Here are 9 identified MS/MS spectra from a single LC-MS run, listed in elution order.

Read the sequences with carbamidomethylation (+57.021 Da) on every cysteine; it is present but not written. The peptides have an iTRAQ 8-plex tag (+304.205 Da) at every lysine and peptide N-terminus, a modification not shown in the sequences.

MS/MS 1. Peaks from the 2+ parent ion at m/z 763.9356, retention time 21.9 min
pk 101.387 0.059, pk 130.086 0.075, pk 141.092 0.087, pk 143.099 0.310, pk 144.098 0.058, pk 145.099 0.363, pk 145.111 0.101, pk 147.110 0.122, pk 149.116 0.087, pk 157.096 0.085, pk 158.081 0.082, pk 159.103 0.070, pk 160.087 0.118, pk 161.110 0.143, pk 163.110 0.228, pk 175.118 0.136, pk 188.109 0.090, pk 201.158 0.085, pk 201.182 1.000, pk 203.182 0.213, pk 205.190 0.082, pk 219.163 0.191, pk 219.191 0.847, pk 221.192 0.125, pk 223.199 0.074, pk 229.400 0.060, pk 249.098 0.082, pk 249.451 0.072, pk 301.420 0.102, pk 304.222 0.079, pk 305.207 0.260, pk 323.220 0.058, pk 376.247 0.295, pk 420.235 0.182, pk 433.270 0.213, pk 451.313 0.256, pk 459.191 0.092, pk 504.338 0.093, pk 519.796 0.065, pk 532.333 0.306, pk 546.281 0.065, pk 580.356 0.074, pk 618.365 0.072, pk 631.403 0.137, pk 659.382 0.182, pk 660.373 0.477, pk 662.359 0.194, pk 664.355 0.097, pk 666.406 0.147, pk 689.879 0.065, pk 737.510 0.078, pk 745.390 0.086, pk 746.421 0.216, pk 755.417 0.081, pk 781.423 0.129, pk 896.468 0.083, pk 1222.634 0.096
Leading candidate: AGVVDDSQK (0.99)
PTMs: only the fixed ones; Calculated monoisotopic mass: 1525.8561 Da; Explained intensity: 24%; Stretches of unproven order: S7-Q8
Marked peaks: 305.207 (tag ion) | 376.247 (b1) | 433.270 (b2) | 451.313 (y1) | 504.338 (a3) | 532.333 (b3) | 631.403 (b4) | 666.406 (y3) | 746.421 (b5) | 755.417 (p-NH3^2) | 781.423 (y4) | 896.468 (y5)

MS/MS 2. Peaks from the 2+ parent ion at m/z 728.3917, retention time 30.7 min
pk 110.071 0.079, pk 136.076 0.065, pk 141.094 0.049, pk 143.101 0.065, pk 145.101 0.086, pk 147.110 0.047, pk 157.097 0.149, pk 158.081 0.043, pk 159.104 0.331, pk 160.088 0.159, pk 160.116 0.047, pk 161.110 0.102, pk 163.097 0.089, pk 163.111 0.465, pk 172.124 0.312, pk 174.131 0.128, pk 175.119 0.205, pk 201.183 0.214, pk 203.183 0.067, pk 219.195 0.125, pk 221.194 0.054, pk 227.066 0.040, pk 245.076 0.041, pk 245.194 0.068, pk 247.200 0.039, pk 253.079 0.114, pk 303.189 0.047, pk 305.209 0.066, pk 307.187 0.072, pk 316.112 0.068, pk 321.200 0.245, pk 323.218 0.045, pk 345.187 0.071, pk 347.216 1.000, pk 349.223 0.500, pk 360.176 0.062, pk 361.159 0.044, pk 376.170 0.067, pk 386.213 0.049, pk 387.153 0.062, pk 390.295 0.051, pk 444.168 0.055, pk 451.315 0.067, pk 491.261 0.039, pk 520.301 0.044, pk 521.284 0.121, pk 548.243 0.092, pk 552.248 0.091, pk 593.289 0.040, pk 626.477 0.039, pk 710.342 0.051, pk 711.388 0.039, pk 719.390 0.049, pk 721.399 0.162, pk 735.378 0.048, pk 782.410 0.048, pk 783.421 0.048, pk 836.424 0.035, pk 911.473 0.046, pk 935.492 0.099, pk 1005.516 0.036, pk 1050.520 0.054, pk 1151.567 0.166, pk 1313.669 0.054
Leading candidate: TDVDQAALYR (0.90)
PTMs: only the fixed ones; Calculated monoisotopic mass: 1454.7672 Da; Explained intensity: 12%; Stretches of unproven order: Q5-A7, L8-Y9
Marked peaks: 136.076 (Y immonium) | 175.119 (y1) | 521.284 (b2) | 719.390 (p-H2O^2) | 721.399 (y6) | 735.378 (b4) | 836.424 (y7) | 935.492 (y8) | 1005.516 (b7) | 1050.520 (y9)

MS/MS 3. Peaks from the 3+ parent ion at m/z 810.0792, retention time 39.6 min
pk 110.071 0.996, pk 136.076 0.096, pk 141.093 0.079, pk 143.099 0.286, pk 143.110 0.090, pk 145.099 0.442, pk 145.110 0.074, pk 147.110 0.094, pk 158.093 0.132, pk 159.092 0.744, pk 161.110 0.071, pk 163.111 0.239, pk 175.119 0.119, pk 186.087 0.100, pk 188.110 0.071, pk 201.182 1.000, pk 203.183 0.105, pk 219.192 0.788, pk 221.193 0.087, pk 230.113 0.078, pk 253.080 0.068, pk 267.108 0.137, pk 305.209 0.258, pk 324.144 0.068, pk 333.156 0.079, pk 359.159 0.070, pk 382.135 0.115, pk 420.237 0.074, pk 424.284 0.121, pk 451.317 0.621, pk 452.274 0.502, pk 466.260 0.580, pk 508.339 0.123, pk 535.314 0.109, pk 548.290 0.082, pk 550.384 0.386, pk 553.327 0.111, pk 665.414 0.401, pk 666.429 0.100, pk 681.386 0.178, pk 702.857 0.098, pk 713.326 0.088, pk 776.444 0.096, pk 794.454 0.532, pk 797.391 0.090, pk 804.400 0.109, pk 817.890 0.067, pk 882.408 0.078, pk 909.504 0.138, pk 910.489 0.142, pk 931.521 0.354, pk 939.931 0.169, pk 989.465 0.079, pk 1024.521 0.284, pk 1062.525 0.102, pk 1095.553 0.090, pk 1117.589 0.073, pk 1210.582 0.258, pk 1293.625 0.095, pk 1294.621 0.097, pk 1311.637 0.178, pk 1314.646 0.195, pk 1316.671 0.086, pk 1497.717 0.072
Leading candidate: FTQEVDADTWHEDVK (0.99)
PTMs: only the fixed ones; Calculated monoisotopic mass: 2427.2168 Da; Explained intensity: 62%; Stretches of unproven order: E4-V5
Marked peaks: 110.071 (H immonium) | 159.092 (W immonium) | 230.113 (internal TQ) | 267.108 (internal HE) | 305.209 (tag ion) | 324.144 (internal WH) | 382.135 (internal HED) | 424.284 (a1) | 451.317 (y1) | 452.274 (b1) | 466.260 (y5^2) | 535.314 (b2-H2O) | 550.384 (y2) | 553.327 (b2) | 665.414 (y3) | 681.386 (b3) | 702.857 (y9^2) | 776.444 (y4-H2O) | 794.454 (y4) | 804.400 (p-NH3^3) | 817.890 (b11^2) | 882.408 (b12^2) | 909.504 (b5) | 931.521 (y5) | 939.931 (b13^2) | 989.465 (b14^2) | 1024.521 (b6) | 1095.553 (b7) | 1117.589 (y6) | 1210.582 (b8) | 1293.625 (b9-H2O) | 1294.621 (b9-NH3) | 1311.637 (b9) | 1497.717 (b10)

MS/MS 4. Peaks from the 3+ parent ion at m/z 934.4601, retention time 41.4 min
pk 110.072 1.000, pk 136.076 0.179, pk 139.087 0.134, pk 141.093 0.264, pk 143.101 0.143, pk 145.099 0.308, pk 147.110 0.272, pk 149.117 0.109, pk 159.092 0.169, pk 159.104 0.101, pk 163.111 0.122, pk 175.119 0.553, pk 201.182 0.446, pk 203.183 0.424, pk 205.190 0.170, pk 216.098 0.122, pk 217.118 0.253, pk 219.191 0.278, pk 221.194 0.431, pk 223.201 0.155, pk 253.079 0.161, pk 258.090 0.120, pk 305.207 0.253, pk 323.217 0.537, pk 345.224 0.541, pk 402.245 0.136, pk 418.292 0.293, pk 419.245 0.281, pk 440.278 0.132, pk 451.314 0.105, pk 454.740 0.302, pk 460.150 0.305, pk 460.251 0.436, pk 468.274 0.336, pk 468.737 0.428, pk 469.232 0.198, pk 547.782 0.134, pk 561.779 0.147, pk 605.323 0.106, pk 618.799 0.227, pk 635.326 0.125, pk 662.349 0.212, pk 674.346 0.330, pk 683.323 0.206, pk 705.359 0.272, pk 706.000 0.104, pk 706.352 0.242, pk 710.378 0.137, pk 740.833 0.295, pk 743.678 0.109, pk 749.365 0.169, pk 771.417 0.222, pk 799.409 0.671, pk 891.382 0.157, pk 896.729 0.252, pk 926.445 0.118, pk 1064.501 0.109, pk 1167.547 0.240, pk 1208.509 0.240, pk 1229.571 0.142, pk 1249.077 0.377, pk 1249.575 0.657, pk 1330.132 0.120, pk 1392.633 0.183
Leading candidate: YGGQFPSRPDNVNFEDVDDVAR (0.90)
PTMs: only the fixed ones; Calculated monoisotopic mass: 2800.3359 Da; Explained intensity: 21%; Stretches of unproven order: G2-Q4, F5-D10, N11-D16, V17-D18, V20-A21
Marked peaks: 136.076 (Y immonium) | 175.119 (y1) | 345.224 (y3) | 440.278 (a1) | 460.251 (y4) | 468.274 (b1) | 674.346 (y6) | 705.359 (b10^2) | 710.378 (b4) | 1064.501 (b16^2) | 1167.547 (y21^2) | 1392.633 (y12)

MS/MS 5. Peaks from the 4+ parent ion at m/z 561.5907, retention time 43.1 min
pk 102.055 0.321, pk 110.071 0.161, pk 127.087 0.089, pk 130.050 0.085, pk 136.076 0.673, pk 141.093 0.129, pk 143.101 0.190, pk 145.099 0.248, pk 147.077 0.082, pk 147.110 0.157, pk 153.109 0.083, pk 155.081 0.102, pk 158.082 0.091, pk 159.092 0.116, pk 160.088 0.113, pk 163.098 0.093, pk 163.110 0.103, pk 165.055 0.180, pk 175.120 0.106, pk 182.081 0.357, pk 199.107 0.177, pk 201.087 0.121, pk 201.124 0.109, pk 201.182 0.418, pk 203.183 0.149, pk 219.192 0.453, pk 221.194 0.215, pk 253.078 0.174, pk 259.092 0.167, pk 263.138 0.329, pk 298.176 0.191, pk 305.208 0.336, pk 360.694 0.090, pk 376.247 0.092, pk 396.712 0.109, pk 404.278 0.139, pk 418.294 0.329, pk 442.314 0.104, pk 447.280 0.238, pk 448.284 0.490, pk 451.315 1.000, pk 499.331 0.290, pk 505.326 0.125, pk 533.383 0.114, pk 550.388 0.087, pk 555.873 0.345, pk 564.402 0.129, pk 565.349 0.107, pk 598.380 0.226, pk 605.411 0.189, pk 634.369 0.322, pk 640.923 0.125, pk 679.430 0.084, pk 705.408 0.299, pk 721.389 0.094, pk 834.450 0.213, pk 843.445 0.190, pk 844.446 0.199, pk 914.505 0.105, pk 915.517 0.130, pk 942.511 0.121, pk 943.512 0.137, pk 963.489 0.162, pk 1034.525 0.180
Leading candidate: LSEAEEAVLNKK (0.99)
PTMs: only the fixed ones; Calculated monoisotopic mass: 2242.3301 Da; Explained intensity: 34%; Stretches of unproven order: none
Marked peaks: 102.055 (E immonium) | 305.208 (tag ion) | 418.294 (b1) | 442.314 (y2^2) | 451.315 (y1) | 499.331 (y3^2) | 505.326 (b2) | 555.873 (y4^2) | 605.411 (y5^2) | 634.369 (b3) | 640.923 (y6^2) | 705.408 (b4) | 834.450 (b5) | 963.489 (b6) | 1034.525 (b7)

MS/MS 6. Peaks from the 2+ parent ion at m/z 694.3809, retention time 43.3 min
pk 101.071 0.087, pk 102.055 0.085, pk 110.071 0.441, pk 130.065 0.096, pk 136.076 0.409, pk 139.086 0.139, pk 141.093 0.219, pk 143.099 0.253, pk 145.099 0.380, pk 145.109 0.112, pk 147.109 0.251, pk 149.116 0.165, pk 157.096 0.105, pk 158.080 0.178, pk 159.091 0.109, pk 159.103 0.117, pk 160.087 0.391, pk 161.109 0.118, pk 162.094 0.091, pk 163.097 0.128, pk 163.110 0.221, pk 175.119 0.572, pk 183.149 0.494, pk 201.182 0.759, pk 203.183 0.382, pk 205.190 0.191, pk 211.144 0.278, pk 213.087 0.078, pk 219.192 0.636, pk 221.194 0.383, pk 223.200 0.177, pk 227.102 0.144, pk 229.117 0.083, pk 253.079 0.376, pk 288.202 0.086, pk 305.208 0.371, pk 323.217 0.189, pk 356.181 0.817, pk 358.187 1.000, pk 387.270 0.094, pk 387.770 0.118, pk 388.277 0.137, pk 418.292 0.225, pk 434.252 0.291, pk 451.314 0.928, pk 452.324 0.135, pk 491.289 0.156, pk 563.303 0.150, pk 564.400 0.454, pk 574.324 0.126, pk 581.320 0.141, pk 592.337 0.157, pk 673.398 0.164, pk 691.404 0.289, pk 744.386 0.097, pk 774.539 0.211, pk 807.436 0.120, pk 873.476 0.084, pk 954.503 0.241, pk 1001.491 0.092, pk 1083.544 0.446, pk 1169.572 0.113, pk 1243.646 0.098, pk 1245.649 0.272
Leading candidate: EFYQELVR (0.90)
PTMs: only the fixed ones; Calculated monoisotopic mass: 1386.7450 Da; Explained intensity: 14%; Stretches of unproven order: Q4-E5, L6-V7
Marked peaks: 101.071 (Q immonium) | 102.055 (E immonium) | 136.076 (Y immonium) | 175.119 (y1) | 387.270 (y3) | 434.252 (b1) | 581.320 (b2) | 744.386 (b3) | 807.436 (y6) | 954.503 (y7) | 1001.491 (b5)

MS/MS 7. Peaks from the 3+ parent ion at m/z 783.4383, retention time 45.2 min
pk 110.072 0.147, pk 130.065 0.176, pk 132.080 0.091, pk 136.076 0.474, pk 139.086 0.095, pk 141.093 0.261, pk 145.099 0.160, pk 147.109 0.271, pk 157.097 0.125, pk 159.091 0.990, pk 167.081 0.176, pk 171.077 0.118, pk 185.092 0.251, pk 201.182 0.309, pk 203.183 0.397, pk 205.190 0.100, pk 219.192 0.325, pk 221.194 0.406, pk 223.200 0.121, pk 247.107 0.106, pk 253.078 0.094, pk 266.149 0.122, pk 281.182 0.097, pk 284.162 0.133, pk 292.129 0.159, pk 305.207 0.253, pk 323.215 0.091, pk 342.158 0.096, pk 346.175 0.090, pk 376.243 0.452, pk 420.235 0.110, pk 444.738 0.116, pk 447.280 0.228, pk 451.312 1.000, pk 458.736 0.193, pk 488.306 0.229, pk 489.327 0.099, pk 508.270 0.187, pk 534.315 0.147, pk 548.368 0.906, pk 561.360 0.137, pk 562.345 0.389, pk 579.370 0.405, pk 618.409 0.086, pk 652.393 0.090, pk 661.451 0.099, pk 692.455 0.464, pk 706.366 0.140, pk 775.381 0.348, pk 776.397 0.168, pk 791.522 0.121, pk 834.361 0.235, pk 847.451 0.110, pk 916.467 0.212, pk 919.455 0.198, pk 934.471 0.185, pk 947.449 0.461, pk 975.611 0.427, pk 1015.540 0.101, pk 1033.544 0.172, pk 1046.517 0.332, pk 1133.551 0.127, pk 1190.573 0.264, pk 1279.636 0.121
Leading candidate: DINEASVYTVYQLPK (0.99)
PTMs: only the fixed ones; Calculated monoisotopic mass: 2347.2885 Da; Explained intensity: 24%; Stretches of unproven order: I2-E4, Y8-Q12
Marked peaks: 136.076 (Y immonium) | 420.235 (b1) | 451.312 (y1) | 548.368 (y2) | 661.451 (y3) | 776.397 (b4) | 847.451 (b5) | 916.467 (b6-H2O) | 934.471 (b6) | 1015.540 (b7-H2O) | 1033.544 (b7) | 1279.636 (b9-H2O)

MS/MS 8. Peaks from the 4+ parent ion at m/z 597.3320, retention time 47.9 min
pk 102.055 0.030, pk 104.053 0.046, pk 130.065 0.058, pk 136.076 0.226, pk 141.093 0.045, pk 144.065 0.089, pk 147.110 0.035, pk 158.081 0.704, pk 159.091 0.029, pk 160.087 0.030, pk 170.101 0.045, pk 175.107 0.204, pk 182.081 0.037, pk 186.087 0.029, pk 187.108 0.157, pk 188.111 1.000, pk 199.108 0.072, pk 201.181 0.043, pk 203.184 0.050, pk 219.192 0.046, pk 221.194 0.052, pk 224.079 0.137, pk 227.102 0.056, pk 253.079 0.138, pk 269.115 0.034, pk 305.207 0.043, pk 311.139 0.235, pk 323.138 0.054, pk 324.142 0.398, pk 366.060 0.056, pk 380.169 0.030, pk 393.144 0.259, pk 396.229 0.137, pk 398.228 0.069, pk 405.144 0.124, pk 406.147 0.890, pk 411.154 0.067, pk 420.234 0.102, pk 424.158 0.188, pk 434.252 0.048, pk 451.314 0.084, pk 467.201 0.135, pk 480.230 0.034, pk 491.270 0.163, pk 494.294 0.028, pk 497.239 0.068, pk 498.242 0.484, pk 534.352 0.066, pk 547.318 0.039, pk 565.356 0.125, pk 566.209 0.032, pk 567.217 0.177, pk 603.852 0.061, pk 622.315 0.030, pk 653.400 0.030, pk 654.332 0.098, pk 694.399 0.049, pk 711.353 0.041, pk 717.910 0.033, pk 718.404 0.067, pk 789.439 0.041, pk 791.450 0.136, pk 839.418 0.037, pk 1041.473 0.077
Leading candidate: ELGNAYEVLIDEEKR (0.90)
PTMs: only the fixed ones; Calculated monoisotopic mass: 2385.3001 Da; Explained intensity: 7%; Stretches of unproven order: L2-N4, E7-V8, I10-R15
Marked peaks: 102.055 (E immonium) | 136.076 (Y immonium) | 434.252 (b1) | 547.318 (y6^2) | 603.852 (y7^2) | 717.910 (y9^2) | 718.404 (b4) | 789.439 (b5)

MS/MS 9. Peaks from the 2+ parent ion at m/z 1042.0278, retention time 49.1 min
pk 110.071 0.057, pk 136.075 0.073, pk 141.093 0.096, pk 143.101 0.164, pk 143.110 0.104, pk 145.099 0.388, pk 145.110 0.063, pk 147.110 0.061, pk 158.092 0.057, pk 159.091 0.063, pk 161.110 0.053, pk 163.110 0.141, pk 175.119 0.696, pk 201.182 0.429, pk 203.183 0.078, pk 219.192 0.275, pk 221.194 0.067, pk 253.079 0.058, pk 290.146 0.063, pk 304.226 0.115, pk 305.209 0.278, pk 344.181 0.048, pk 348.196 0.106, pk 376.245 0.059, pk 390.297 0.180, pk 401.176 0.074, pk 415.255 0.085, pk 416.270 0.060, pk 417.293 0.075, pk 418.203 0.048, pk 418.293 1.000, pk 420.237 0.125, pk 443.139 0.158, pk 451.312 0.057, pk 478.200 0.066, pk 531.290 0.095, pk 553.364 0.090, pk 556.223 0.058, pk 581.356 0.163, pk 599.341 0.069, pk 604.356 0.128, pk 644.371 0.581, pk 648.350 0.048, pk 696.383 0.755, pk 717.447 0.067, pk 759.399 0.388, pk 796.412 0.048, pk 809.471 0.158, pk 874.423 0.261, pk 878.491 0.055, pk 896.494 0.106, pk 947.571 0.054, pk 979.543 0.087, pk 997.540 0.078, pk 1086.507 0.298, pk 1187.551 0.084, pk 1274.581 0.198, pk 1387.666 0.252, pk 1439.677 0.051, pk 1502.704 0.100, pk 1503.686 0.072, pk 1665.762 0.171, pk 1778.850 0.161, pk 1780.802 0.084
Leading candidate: LYDISTPDDDILQDR (0.99)
PTMs: only the fixed ones; Calculated monoisotopic mass: 2082.0424 Da; Explained intensity: 65%; Stretches of unproven order: P7-D8
Marked peaks: 136.075 (Y immonium) | 158.092 (y1-NH3) | 175.119 (y1) | 290.146 (y2) | 305.209 (tag ion) | 390.297 (a1) | 401.176 (y3-NH3) | 418.203 (y3) | 418.293 (b1) | 443.139 (internal PDDD) | 531.290 (y4) | 553.364 (a2) | 556.223 (internal PDDDI) | 581.356 (b2) | 644.371 (y5) | 696.383 (b3) | 759.399 (y6) | 809.471 (b4) | 874.423 (y7) | 878.491 (b5-H2O) | 896.494 (b5) | 979.543 (b6-H2O) | 997.540 (b6) | 1086.507 (y9) | 1187.551 (y10) | 1274.581 (y11) | 1387.666 (y12) | 1439.677 (b10) | 1502.704 (y13) | 1665.762 (y14)

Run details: Species: Penaeus vannamei. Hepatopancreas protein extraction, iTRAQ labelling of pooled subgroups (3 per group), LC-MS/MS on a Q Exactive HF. Experimental condition: material: hepatopancreas; treatment: white spot syndrome virus infection; time: 12 h post infection. Digestion was done with trypsin. Instrument: Q Exactive HF.